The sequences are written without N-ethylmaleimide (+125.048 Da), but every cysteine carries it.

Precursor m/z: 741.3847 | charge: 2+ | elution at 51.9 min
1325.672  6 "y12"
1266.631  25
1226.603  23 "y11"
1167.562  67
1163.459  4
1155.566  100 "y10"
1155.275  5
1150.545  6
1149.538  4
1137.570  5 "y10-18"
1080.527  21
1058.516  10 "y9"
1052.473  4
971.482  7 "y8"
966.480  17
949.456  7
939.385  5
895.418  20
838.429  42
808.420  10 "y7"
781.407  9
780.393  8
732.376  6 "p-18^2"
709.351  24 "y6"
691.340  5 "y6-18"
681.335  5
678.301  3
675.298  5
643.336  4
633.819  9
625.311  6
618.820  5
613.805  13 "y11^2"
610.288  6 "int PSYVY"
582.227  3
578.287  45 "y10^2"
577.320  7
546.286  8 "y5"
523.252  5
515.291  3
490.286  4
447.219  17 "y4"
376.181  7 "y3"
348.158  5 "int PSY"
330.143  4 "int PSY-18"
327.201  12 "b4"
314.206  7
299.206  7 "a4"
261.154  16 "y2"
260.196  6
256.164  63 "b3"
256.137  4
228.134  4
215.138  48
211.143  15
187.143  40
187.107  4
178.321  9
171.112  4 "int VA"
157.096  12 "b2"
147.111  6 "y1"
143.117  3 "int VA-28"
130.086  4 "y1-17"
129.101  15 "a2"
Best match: GVVAPSYVYVADNK
Conf.: confident
Not ruled out: none
PTMs: none
Formula: C68H104N16O21
Backbone bonds with an ion: 12 of 13
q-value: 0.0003
Neutral mass: 1480.755 Da
Order taken from the database: G1-V2

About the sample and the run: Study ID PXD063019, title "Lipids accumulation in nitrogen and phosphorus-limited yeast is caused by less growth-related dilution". Organisms in this study: Yarrowia lipolytica and Rhodotorula toruloides. Experimental condition: strain: IFO0880; material: cells; method: label-free data-dependent acquisition, Orbitrap Fusion Lumos. Cleavage enzyme: trypsin. Method used for fragmentation: HCD.